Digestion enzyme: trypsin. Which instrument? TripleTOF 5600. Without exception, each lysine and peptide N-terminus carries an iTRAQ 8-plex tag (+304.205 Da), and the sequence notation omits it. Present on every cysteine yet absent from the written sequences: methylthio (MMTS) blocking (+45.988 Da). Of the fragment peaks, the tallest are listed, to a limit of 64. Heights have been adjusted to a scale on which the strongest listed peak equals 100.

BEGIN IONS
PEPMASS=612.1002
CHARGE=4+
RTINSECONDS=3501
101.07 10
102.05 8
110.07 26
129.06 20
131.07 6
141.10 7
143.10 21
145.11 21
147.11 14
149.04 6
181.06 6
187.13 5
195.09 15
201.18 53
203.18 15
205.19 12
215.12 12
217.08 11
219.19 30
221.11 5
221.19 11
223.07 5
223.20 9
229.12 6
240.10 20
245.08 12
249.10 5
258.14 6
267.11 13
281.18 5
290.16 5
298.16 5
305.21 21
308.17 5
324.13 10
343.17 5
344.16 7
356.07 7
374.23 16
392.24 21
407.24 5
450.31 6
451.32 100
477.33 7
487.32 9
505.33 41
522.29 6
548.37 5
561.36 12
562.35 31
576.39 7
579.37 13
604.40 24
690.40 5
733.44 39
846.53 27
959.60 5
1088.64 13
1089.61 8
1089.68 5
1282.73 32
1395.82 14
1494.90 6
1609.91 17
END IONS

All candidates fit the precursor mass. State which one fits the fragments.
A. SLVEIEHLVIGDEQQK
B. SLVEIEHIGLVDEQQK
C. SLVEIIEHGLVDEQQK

Choice C (SLVEIIEHGLVDEQQK).

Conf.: very strong
Ions assigned:
* 451.32 = y1
* 579.37 = y2
* 392.24 = b1
* 505.33 = b2
* 604.40 = b3
* 733.44 = b4
* 846.53 = b5
* 959.60 = b6
* 1088.64 = b7
* 1282.73 = b9
* 1395.82 = b10
* 1494.90 = b11
* 1609.91 = b12
* 562.35 = y2-NH3
* 690.40 = y3-NH3
* 487.32 = b2-H2O
* 477.33 = a2
* 576.39 = a3
* 195.09 = internal HG
* 245.08 = internal DE
* 267.11 = internal EH
* 308.17 = internal HGL
* 324.13 = internal EHG
* 101.07 = Imm-Q
* 102.05 = Imm-E
* 110.07 = Imm-H
* 305.21 = cleaved tag